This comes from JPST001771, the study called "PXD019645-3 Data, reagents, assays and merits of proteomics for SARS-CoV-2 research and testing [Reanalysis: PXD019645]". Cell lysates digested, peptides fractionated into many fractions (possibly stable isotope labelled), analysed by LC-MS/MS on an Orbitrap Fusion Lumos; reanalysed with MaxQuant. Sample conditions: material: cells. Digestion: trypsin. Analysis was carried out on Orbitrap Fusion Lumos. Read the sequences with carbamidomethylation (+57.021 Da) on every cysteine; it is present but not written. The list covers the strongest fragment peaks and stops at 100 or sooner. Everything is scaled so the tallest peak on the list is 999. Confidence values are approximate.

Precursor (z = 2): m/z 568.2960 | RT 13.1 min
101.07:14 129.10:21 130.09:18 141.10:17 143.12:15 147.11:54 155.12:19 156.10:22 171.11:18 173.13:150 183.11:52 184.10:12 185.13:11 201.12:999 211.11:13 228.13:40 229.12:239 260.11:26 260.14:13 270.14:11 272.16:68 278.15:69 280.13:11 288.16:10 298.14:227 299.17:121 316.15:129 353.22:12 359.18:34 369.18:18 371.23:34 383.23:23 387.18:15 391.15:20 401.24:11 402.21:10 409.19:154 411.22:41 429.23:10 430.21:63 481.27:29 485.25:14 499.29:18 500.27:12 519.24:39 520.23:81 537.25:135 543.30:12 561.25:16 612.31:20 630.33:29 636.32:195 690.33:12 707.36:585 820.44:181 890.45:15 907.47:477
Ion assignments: 101.07 immonium Q, 129.10 y1-H2O, 130.09 y1-NH3, 143.12 int(AV-CO), 147.11 y1, 171.11 int(AV), 185.13 int(IA), 201.12 a2, 211.11 b2-H2O, 228.13 int(VQ), 229.12 b2, 260.11 int(QM), 260.14 y2-H2O, 272.16 int(SIA), 278.15 y2, 288.16 a3, 298.14 b3-H2O, 299.17 int(AVQ), 316.15 b3, 359.18 int(VQM), 371.23 int(SIAV), 391.15 int(QMM), 401.24 a4, 402.21 y7-NH3^2+, 409.19 y3, 411.22 b4-H2O, 429.23 b4, 430.21 int(AVQM), 500.27 b5, 519.24 y4-H2O, 520.23 y4-NH3, 537.25 y4, 636.32 y5, 690.33 y6-NH3, 707.36 y6, 820.44 y7, 890.45 y8-NH3, 907.47 y8
Match: DLSIAVQMMK, probability 99%
Matched intensity: 89%; Backbone bonds with an ion: 8 of 9; Observed mass: 1134.577 Da; Residues whose order the peaks leave open: D1-L2